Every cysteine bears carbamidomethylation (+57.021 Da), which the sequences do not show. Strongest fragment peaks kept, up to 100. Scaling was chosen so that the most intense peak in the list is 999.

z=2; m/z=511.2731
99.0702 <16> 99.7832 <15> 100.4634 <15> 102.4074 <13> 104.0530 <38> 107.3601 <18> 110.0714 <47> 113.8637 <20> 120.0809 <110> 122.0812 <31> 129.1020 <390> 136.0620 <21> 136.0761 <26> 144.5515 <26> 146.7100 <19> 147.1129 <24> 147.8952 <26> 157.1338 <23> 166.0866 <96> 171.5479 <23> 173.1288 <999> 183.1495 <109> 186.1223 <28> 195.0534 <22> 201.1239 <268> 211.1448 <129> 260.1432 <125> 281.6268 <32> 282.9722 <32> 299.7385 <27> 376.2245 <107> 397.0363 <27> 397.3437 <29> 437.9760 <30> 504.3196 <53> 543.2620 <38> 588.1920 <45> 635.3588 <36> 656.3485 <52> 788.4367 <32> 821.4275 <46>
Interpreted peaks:
y1+ +F 166.0866
y3+ +PI 376.2245
y4+ +K 504.3196
y5+ +M 635.3588
y7+ +AD 821.4275
b2+ +SL 201.1239
a2+ 173.1288
int PI-CO 183.1495
int PI 211.1448
int MK 260.1432
immonium M 104.0530
immonium F 120.0809
Best candidate: SLADMKPIF - near certain
Mods: none; Precursor mass error: +0.2 ppm; Matched intensity: 65%; Backbone bonds with an ion: 5 of 8; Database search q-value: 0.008; From protein: MIF4G domain-containing protein (ifg-1, A0A486WX07); Residues: 1078-1086; Protein's organism: Caenorhabditis elegans; Precursor neutral mass: 1020.532 Da; Order not shown by the fragments: S1-L2, A3-D4, P7-I8

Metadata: Origin (species): Caenorhabditis elegans. Digestion: chymotrypsin.